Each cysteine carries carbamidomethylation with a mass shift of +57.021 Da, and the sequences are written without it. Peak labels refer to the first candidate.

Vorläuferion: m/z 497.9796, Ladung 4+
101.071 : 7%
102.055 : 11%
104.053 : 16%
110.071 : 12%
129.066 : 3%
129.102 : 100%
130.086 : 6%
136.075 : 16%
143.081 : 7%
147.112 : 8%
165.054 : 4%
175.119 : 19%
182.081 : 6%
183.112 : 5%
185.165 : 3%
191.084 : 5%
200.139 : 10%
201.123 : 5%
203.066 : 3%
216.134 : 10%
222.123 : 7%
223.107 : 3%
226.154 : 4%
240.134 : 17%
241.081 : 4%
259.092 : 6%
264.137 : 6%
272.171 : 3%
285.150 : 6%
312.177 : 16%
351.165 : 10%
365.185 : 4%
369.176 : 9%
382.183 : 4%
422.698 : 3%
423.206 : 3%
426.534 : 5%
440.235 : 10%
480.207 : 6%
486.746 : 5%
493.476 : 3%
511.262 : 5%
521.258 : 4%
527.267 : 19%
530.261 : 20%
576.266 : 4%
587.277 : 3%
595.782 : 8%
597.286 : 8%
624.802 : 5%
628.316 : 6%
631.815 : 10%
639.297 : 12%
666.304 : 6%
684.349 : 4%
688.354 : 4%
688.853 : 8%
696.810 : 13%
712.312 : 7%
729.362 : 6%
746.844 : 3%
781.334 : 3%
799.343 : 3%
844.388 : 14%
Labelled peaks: y1 = 175.119, y2 = 312.177, y3 = 440.235, y4 = 527.267, y4++ = 264.137, y5 = 628.316, y6 = 729.362, y6++ = 365.185, y7 = 844.388, y7++ = 422.698, y8++ = 486.746, y9++ = 530.261, y10++ = 595.782, y11++ = 639.297, y11+++ = 426.534, y12++ = 696.810, b2 = 240.134, b3 = 369.176, b5 = 597.286, b6 = 712.312, b7 = 799.343, y3-NH3 = 423.206, y9-H2O++ = 521.258, b2-H2O = 222.123, b2-NH3 = 223.107, b3-H2O = 351.165, b4-H2O = 480.207, b7-H2O = 781.334, p-H2O++++ = 493.476, internal-DS = 203.066, internal-SK = 216.134, internal-EE-H2O = 241.081, internal-EE = 259.092, imm(Q) = 101.071, imm(E) = 102.055, imm(M) = 104.053, imm(H) = 110.071
Peptide matches:
* [-17.0265]-QKEEVDSMSKDTTSQHR: 99%
Chemical formula: C79H129N25O33S
Calculated mass: 1987.8905 Da
Share of listed intensity explained: 57%
Bonds covered: 14 of 16
Protein's organism: Homo sapiens

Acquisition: Sample origin: Homo sapiens. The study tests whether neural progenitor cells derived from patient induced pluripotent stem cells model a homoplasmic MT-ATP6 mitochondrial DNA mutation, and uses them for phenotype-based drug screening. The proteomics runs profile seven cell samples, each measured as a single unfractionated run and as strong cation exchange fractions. Protease: trypsin. The technique used to fragment the peptides was HCD.